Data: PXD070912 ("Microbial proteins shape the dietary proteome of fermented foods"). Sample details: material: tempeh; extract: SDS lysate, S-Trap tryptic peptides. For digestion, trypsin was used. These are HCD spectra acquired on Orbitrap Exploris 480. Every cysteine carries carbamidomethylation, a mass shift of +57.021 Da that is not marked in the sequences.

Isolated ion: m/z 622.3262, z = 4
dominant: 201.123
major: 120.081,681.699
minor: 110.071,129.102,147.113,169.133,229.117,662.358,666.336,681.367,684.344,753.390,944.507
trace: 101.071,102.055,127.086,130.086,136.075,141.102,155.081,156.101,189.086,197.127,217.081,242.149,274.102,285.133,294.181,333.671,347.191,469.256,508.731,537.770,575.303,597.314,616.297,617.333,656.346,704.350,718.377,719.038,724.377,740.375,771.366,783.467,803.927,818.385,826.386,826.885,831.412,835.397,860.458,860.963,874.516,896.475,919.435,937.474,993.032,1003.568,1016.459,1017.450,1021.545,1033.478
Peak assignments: 147.113: y1+, 294.181: y2+, 937.474: y8+, 537.770: y9++, 860.458: y15++, 944.507: y17++, 993.032: y18++, 662.358: y18+++, 1021.545: y19++, 681.367: y19+++, 724.377: y20+++, 753.390: y21+++, 229.117: b2+, 129.102: y1-H2O+, 130.086: y1-NH3+, 201.123: a2+, 127.086: int. GP-CO, 155.081: int. GP, 189.086: int. SE-CO, 217.081: int. SE, 274.102: int. SEG, 102.055: immonium E, 110.071: immonium H, 120.081: immonium F, 681.699: y19+++ isotope, 860.963: y15++ isotope
Possible sequences: {"DISEGPPAIKLSGFHGTELGWFK": "fairly high, 90%"}
Modifications: none
Elemental formula: C116H172N28O33
Calculated monoisotopic mass: 2485.2642 Da
Backbone bonds with an ion: 10 of 22
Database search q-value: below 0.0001
Stretches of unproven order: D1-I2, P7-A8, I9-F14, G16-W21
Apparently also in the isolation window: HFLAQSFNTNEDIAEK (3+, m/z 621.96): 285.133: b2+, 347.191: y3+, 469.256: b4+, 575.303: y5+, 597.314: b5+, 684.344: b6+, 818.385: y7+, 831.412: b7+, 919.435: y8+, 1033.478: y9+